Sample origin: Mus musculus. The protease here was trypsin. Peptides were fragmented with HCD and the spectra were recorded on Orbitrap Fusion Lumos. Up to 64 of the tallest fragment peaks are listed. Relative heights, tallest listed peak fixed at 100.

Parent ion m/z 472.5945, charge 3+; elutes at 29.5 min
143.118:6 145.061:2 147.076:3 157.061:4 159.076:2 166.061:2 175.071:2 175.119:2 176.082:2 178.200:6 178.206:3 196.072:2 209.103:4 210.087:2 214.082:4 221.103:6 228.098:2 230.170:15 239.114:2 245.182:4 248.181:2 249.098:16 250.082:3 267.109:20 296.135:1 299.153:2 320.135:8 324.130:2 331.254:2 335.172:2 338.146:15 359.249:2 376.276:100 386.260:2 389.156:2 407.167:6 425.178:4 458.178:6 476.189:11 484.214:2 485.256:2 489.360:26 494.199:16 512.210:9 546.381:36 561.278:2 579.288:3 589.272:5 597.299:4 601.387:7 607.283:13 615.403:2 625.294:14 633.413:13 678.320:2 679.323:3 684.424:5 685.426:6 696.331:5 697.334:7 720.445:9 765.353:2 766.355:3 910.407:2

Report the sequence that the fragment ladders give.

The precursor ion (m/z 472.5945, charge 3+) has a neutral mass of 1414.762 Da.

y series from the C-terminal end, starting value H2O + H+ (19.018):
y1 376.276: +357.258 = K(+229.16)
y2 489.360: +113.084 = L/I
y3 546.381: +57.021 = G
y4 633.413: +87.032 = S
y5 720.445: +87.032 = S
Subtracting the last y ion from MH+: 695.32 = a gap (residues unknown)

b series, read from the N-terminus, beginning at a proton (1.007):
b2 267.109: +266.102 = a gap consistent with E + H
b3 338.146: +71.037 = A
b4 425.178: +87.032 = S
b5 512.210: +87.032 = S
b6 625.294: +113.084 = L/I
b7 696.331: +71.037 = A

Result: (266.102 Da)ASSLASSGLK[TMT6plex], incomplete where a mass is shown. Any L could be I.

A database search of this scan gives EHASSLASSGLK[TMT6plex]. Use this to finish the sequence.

EH accounts for the 266.102 gap (calc. 266.102).
Its calculated mass is 1414.762 Da, and the precursor gives 1414.762.

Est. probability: 99%
Ion assignments: 376.276 (y(1)); 546.381 (y(3)); 489.360 (y(2)); 267.109 (b(2)); 249.098 (b(2)-H2O); 494.199 (b(5)-H2O); 230.170 (whole tag); 338.146 (b(3)); 625.294 (b(6)); 633.413 (y(4)); 607.283 (b(6)-H2O); 512.210 (b(5)); 720.445 (y(5)); 320.135 (b(3)-H2O); 407.167 (b(4)-H2O); 696.331 (b(7)); 597.299 (a(6)); 157.061 (internal-SS-H2O); 425.178 (b(4)); 245.182 (y(2)^2); 209.103 (internal-HA); 147.076 (internal-SS-CO); 765.353 (b(8)-H2O); 159.076 (internal-AS); 145.061 (internal-SG); 615.403 (y(4)-H2O); 239.114 (a(2)); 359.249 (y(1)-NH3); 678.320 (b(7)-H2O); 175.071 (internal-SS); 484.214 (a(5)); 296.135 (internal-HAS)